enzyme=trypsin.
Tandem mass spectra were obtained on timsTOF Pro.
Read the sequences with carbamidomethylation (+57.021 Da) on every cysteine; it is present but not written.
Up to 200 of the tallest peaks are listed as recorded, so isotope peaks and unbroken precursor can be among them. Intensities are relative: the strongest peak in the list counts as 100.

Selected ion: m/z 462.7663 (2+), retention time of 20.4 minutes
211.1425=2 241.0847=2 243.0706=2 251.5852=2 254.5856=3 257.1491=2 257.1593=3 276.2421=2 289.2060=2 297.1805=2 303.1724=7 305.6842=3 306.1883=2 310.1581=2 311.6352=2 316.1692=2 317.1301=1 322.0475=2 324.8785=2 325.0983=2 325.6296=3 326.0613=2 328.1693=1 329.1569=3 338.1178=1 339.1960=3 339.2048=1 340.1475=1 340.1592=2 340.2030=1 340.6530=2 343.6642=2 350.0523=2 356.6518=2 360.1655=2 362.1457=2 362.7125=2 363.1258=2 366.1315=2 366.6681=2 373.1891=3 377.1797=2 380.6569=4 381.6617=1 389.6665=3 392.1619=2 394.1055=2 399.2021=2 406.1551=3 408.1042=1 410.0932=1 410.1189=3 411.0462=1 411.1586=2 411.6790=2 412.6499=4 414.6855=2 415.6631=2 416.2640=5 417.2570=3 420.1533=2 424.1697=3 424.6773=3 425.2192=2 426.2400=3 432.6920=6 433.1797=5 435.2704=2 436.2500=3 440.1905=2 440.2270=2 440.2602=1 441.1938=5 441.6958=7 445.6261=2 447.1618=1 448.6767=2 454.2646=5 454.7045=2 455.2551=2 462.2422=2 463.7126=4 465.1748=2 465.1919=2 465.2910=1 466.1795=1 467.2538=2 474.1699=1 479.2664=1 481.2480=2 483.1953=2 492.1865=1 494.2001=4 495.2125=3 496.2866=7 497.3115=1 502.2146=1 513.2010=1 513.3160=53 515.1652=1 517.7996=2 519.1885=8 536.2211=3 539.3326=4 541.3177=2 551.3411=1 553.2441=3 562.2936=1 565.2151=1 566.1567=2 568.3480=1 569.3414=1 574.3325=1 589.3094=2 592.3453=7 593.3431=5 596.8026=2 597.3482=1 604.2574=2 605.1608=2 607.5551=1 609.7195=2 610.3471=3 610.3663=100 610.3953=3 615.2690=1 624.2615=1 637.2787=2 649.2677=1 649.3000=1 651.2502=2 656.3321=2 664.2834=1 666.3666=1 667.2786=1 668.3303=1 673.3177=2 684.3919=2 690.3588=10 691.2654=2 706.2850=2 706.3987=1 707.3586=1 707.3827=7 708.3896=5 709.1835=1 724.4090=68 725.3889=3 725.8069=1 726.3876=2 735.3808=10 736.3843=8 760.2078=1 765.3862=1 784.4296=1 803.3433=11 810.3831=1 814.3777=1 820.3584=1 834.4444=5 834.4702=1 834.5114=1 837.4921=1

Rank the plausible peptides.
TVNPPIQR 0.99

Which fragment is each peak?
* 211.1425 = int(PI)
* 257.1593 = y4^2+
* 303.1724 = y2
* 305.6842 = y5^2+
* 306.1883 = y5^2+ isotope
* 339.2048 = int(PIQ)
* 362.7125 = y6^2+
* 416.2640 = y3
* 496.2866 = y4-NH3
* 513.3160 = y4
* 610.3663 = y5
* 707.3827 = y6-NH3
* 708.3896 = y6-NH3 isotope
* 724.4090 = y6

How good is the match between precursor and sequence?
The calculated m/z comes out at 462.7667, for an error of -0.9 ppm.

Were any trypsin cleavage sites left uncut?
Missed cleavages: none.